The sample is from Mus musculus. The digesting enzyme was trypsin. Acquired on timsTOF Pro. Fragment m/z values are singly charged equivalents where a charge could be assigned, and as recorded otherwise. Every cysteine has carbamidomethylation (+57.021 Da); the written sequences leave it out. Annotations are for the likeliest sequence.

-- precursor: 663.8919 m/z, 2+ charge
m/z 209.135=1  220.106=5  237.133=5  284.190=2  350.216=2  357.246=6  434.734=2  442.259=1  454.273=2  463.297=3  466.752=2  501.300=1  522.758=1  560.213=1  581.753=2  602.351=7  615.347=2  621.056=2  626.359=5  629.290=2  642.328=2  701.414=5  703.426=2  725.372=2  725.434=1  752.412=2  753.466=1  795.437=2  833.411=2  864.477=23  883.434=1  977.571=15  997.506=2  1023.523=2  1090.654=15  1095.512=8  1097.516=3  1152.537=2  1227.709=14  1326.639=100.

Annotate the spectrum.
357.246,y3
602.351,y6
701.414,y7
864.477,y8
977.571,y9
1090.654,y10
1227.709,y11
237.133,b2
350.216,b3
463.297,b4
626.359,b5
725.434,b6
209.135,a2

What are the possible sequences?
VHILYVGSTPLK (prob. 0.99)

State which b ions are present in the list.
b2, b3, b4, b5 and b6.

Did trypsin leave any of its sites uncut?
No.

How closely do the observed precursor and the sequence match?
The calculated value is m/z 663.8926, and the resulting error is -1.1 ppm.